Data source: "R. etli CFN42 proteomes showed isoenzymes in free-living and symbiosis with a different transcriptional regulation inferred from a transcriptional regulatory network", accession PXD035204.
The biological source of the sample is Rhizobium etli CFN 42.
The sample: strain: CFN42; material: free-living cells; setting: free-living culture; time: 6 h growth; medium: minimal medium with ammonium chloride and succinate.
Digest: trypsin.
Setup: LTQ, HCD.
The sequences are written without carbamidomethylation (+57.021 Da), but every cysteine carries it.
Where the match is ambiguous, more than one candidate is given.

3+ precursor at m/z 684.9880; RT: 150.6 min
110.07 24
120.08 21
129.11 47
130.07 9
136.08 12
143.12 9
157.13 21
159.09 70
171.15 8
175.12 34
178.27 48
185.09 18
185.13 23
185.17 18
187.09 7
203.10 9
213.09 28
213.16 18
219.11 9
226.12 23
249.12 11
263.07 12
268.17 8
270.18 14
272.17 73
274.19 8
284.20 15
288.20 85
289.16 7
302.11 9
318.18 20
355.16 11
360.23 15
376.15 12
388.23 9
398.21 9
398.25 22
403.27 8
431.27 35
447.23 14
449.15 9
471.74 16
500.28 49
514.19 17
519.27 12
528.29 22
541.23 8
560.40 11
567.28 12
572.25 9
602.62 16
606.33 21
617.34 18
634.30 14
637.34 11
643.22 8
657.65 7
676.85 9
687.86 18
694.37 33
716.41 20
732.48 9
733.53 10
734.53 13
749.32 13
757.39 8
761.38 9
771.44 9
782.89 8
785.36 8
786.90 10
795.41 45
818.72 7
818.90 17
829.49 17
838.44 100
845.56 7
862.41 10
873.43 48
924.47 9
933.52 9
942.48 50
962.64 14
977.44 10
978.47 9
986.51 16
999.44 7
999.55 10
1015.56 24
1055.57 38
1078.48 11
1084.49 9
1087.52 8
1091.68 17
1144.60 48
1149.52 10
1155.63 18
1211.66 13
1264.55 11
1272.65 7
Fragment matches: 175.12 y1, 288.20 y2, 500.28 y4, 637.34 y5, 694.37 y6, 795.41 y7, 398.21 y7^2, 942.48 y8, 471.74 y8^2, 1055.57 y9, 528.29 y9^2, 1211.66 y11, 606.33 y11^2, 687.86 y12^2, 761.38 y13^2, 818.90 y14^2, 924.47 y8-H2O, 786.90 y14-CH4SO^2, 213.09 b2-H2O, 514.19 b4-H2O, 203.10 a2, 270.18 int(GVL), 360.23 int(VLF), 449.15 int(WDM(+15.99)), 110.07 immonium H, 120.08 immonium F, 136.08 immonium Y, 159.09 immonium W
Sequence: ETWDM(+15.99)YGVLFTGHPDLR
Certainty: 99%
Modified residues: oxidation on M5 | Formula: C93H133N23O28S | Precursor error: +0.5 ppm | Backbone bonds with an ion: 12 of 16 | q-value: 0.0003 | Source protein: NADH-quinone oxidoreductase subunit C (nuoC, Q2K9T3) | Residues: 115-131 | Neutral mass: 2051.942 Da